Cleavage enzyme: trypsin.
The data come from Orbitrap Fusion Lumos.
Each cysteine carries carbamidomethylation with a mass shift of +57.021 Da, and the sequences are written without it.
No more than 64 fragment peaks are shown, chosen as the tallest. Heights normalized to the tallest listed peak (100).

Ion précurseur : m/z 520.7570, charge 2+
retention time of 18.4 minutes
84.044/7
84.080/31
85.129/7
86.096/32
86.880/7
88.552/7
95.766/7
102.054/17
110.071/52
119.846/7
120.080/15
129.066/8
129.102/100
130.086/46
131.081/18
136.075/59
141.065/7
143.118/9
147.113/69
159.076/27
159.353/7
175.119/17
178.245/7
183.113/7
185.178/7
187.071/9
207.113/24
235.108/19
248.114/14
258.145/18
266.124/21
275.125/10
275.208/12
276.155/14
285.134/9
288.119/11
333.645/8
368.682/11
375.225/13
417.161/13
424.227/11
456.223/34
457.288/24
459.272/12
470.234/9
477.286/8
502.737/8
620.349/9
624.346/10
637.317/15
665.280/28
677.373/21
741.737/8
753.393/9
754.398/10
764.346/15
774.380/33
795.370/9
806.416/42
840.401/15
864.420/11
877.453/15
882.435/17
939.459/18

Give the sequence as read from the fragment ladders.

Converting the precursor at m/z 520.7570 (2+) to neutral mass gives 1039.499 Da.

y ladder, starting at 19.018 for water plus a proton, read from the C-terminus:
y1 147.113: +128.095 = K
y2 275.208: +128.095 = K
y(n) 477.286: +202.078 = maybe A + M, or D + S, or T + T; order not shown
y(n) 624.346: +147.060 = F
y(n) 753.393: +129.047 = E
y(n) 882.435: +129.042 = E
y(n) 939.459: +57.024 = G
Last y -> MH+ (whole peptide): 101.05 = T

The b ladder begins at 1.007 (a proton) and is read from the N-terminus:
b2 159.076: +158.069 = maybe A + S, or G + T; order not shown
b3 288.119: +129.043 = E
b4 417.161: +129.042 = E

Together the steps give TGEEF[202.078 Da]KK, with each open stretch written as its mass.

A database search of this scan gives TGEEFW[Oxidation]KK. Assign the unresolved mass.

202.078 = W[Oxidation] (calculated 202.074)
Total: 1039.497 Da calculated, 1039.499 Da from the precursor.

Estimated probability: 0.90
Peaks accounted for: y1 +K 147.113; y2 +K 275.208; y3 +W[Oxidation] 477.286; y4 +F 624.346; y5 +E 753.393; y6 +E 882.435; y7 +G 939.459; y7²⁺ 470.234; b2 +TG 159.076; b3 +E 288.119; b4 +E 417.161; y1-H2O 129.102; y1-NH3 130.086; y3-H2O 459.272; y6-H2O 864.420; b2-H2O 141.065; a2 131.081; immonium E-H2O 84.044; immonium K-NH3 84.080; immonium E 102.054; immonium F 120.080